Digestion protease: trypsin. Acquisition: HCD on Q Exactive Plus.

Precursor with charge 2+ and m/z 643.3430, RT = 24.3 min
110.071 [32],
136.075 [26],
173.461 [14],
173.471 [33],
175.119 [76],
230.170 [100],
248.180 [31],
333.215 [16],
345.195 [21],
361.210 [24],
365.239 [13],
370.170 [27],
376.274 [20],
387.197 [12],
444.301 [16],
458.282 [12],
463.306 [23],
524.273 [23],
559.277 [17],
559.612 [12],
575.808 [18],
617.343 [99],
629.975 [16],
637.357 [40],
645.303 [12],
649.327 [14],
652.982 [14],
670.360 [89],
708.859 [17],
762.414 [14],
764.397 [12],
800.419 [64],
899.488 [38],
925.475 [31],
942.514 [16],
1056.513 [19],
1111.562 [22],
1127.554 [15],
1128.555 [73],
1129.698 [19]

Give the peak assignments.
136.075 [imm(Y)]; 175.119 [y1]; 230.170 [cleaved tag]; 333.215 [a1]; 361.210 [b1]; 370.170 [y3-NH3]; 387.197 [y3]; 524.273 [b2]; 637.357 [b3]; 649.327 [y5]; 762.414 [y6]; 800.419 [b4]; 899.488 [b5]; 925.475 [y7]; 1111.562 [b7]

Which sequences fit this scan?
* (tmt)-MYIYVPDR (99%)

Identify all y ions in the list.
y1, y3, y5, y6 and y7.

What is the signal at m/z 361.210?
The ion observed at m/z 361.210 is b1. It represents the first residue (M), charge 1+.

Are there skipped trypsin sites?
No, none.

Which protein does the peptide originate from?
Carboxylic ester hydrolase (CTHT_0055310, G0SBZ2, Chaetomium thermophilum), residues 37 to 44.